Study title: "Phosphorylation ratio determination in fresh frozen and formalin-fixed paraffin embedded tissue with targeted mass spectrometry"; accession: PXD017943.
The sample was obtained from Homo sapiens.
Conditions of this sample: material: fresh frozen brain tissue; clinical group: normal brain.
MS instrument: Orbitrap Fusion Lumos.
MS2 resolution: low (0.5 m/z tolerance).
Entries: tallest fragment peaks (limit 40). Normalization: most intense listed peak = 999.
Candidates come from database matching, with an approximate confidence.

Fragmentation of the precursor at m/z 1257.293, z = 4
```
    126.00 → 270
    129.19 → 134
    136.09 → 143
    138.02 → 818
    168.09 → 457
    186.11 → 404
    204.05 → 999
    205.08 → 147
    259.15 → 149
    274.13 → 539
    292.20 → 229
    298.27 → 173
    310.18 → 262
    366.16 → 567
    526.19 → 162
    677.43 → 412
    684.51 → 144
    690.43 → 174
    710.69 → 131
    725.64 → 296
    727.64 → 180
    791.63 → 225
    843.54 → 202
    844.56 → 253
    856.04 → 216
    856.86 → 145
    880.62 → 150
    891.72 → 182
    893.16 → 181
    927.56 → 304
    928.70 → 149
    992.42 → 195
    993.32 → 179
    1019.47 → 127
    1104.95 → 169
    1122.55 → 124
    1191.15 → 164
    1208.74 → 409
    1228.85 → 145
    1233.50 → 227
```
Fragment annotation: no ion series assigned
ID: unidentified